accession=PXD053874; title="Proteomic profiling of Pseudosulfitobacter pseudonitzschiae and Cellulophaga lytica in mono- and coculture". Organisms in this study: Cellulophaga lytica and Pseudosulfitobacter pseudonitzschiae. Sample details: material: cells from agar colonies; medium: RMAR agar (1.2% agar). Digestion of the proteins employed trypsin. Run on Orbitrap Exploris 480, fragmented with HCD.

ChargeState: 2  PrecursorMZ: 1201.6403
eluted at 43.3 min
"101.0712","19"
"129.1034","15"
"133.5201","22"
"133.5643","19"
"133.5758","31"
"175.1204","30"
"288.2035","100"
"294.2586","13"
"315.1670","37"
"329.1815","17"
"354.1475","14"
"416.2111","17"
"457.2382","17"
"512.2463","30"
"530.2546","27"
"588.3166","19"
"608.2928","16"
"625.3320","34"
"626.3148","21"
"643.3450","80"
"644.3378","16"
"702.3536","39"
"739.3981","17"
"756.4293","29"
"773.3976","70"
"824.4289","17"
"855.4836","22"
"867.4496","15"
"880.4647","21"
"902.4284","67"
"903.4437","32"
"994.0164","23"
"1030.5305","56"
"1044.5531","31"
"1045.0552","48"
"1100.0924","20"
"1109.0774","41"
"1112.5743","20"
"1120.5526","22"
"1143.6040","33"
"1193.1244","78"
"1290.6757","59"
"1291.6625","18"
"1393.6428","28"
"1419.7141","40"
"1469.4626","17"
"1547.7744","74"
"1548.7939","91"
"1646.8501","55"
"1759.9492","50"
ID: SVQTNILVQEFIKEANGQDIR 99%
Modifications: none; Monoisotopic mass: 2401.2601 Da; Error: +2.5 ppm; Matched intensity: 75%; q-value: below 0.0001
What each peak is: 175.1204 (y1); 288.2035 (y2); 588.3166 (y5); 702.3536 (y6); 773.3976 (y7); 902.4284 (y8); 1030.5305 (y9); 1143.6040 (y10); 1290.6757 (y11); 1419.7141 (y12); 1547.7744 (y13); 1646.8501 (y14); 1759.9492 (y15); 880.4647 (y15(2+)); 994.0164 (y17(2+)); 1044.5531 (y18(2+)); 315.1670 (b3); 416.2111 (b4); 530.2546 (b5); 643.3450 (b6); 756.4293 (b7); 855.4836 (b8); 1112.5743 (b10); 1100.0924 (y19-NH3(2+)); 512.2463 (b5-H2O); 625.3320 (b6-H2O); 626.3148 (b6-NH3); 739.3981 (b7-NH3); 1193.1244 (prec-NH3(2+)); 329.1815 (int(VQT)); 457.2382 (int(QTNI)); 101.0712 (imm(Q)); 1045.0552 (y18(2+) isotope)